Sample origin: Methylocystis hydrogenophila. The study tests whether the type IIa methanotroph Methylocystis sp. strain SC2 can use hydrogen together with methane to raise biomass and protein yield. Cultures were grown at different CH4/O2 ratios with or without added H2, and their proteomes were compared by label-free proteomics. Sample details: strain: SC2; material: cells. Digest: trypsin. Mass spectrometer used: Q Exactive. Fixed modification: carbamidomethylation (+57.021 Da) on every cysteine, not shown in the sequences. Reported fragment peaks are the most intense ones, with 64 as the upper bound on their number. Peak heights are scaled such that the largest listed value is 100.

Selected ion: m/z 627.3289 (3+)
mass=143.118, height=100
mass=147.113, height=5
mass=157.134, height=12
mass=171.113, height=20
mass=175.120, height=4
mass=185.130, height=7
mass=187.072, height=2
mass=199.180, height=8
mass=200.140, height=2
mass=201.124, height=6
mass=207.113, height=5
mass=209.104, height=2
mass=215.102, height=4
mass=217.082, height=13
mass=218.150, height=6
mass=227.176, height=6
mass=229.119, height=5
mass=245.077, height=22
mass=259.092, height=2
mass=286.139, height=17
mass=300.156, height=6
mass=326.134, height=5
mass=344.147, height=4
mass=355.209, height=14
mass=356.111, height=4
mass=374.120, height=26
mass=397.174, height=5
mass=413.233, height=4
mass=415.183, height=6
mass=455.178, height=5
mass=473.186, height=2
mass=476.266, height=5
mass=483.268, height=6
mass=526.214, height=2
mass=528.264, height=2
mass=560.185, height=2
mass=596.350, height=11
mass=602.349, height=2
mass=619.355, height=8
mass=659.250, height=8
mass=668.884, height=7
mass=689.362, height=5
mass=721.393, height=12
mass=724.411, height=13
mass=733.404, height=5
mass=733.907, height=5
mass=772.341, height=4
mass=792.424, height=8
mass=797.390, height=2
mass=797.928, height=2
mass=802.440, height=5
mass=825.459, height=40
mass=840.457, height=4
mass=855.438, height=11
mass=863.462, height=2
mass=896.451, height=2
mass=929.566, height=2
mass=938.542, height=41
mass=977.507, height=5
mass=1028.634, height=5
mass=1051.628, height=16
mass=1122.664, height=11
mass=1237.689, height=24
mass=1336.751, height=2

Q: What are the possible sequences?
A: GIDEEVDAILTQLQHAK [99%]

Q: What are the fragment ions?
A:
143.118,a2
938.542,y8
825.459,y7
374.120,int DEE
1237.689,y11
245.077,int DE
171.113,b2
286.139,b3
1051.628,y9
355.209,y3
217.082,int DE-CO
724.411,y6
157.134,int AI-CO
855.438,y15 2+
596.350,y5
1122.664,y10
199.180,int IL-CO
619.355,y11 2+
185.130,int AI
668.884,y12 2+
483.268,y4
300.156,int DAI
227.176,int IL
201.124,y2-NH3
218.150,y2
415.183,b4
229.119,int ID
147.113,y1
733.907,y13 2+ isotope
733.404,y13 2+
326.134,int EVD-H2O
397.174,b4-H2O
344.147,int EVD
413.233,y7 2+
356.111,int DEE-H2O
215.102,int VD
473.186,int DEEV
797.928,y14 2+
187.072,int DA
209.104,int HA
1336.751,y12
259.092,int EE
526.214,b5-H2O
200.140,y2-H2O

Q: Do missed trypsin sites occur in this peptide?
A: No.

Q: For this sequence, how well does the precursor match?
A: With a calculated m/z of 627.3302, the error comes to -2.0 ppm.

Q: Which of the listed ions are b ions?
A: b2, b3 and b4.

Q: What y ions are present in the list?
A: y1, y2, y3, y4, y5, y6, y7, y8, y9, y10, y11, y12, y13, y14 and y15.